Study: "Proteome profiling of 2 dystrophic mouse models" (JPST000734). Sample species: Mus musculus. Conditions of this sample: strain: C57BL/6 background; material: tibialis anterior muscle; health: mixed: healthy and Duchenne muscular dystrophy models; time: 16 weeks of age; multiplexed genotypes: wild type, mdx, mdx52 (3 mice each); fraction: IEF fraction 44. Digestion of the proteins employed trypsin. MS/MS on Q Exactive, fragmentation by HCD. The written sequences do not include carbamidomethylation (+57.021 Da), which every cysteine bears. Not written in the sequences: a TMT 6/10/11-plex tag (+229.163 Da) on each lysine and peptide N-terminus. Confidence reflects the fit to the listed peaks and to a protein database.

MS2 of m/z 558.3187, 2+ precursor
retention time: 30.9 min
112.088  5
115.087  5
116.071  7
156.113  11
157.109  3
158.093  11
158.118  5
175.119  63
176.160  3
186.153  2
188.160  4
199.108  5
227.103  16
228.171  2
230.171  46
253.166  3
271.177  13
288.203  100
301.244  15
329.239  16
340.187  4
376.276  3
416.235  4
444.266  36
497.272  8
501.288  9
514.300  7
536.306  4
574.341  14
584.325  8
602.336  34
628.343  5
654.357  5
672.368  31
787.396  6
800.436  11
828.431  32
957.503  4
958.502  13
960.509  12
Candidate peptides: {"VDGTPEIR": "99%"}
Mods: only the fixed ones | Calculated mass: 1114.6185 Da | Matched intensity: 85% | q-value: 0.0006 | Observed mass: 1114.623 Da
Peak annotations: {"112.09": "immonium R-17", "157.11": "y(1)-18", "158.09": "y(1)-17", "175.12": "y(1)", "199.11": "internal-TP", "227.10": "internal-PE", "230.17": "tag ion", "271.18": "y(2)-17", "288.20": "y(2)", "301.24": "a(1)", "329.24": "b(1)", "340.19": "internal-PEI", "444.27": "b(2)", "497.27": "y(4)-17", "501.29": "b(3)", "514.30": "y(4)", "574.34": "a(4)", "584.33": "b(4)-18", "602.34": "b(4)", "654.36": "y(6)-18", "672.37": "y(6)", "787.40": "y(7)", "800.44": "a(6)", "828.43": "b(6)"}